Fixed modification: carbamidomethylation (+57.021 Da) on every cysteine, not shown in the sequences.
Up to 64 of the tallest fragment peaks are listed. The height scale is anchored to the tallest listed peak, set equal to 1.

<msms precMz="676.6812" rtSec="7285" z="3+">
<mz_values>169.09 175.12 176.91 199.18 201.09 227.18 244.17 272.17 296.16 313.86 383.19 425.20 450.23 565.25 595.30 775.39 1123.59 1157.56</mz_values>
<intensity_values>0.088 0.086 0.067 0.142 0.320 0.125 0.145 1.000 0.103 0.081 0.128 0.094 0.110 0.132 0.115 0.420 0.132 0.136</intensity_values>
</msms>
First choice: [Gln->pyro-Glu]-QLAELGIYPAVDPLDSTSR, probability 90%
Mods: cyclisation to pyroglutamate on the N-terminus; Formula: C90H142N22O31; Precursor mass error: +0.3 ppm; Share of listed intensity explained: 35%; Bond coverage: 8 of 18; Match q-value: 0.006; Neutral mass: 2027.022 Da
Labelled peaks: y1 at 175.12 | b3 at 296.16 | b4 at 425.20 | y4 at 450.23 | y5 at 565.25 | b6 at 595.30 | y7 at 775.39 | y11 at 1157.56

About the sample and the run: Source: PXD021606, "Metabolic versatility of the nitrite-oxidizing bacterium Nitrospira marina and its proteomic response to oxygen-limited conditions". The sample derives from Nitrospira marina Nb-295. The sample: strain: Nb-295; material: cells. The peptides result from digestion with trypsin. Run on Q Exactive.